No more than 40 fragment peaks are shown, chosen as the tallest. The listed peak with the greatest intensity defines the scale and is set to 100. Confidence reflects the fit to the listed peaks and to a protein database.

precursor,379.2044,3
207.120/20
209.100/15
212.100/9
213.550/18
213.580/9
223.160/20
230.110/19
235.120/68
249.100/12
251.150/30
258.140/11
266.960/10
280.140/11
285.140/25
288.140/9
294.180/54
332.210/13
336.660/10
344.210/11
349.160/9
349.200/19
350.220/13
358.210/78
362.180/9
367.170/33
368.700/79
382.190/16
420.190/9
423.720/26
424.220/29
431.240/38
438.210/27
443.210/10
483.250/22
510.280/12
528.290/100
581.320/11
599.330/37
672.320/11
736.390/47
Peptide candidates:
* AVTQHAPHFK - very high, 99%
Modified residues: none
Calculated mass: 1134.5934 Da
Share of listed intensity explained: 57%
Cleavages seen: 6 of 9
Taxon: Rattus norvegicus
Neutral mass: 1134.591 Da
Specificity: one end was not made by the enzyme
Order taken from the database: A1-V2, T3-Q4, F9-K10
Labelled peaks: 235.120 -> int PH, 294.180 -> y2, 349.160 -> int TQH-H2O, 367.170 -> int TQH, 368.700 -> y6++, 382.190 -> int PHF, 424.220 -> y7-NH3++, 431.240 -> y3, 438.210 -> int TQHA, 483.250 -> y8++, 510.280 -> y4-H2O, 528.290 -> y4, 599.330 -> y5, 736.390 -> y6

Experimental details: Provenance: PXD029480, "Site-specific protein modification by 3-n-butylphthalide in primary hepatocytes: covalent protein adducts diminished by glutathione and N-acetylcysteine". Biological source: Rattus norvegicus. The proteins were cleaved with trypsin. What were the spectra measured on? Q Exactive HF-X.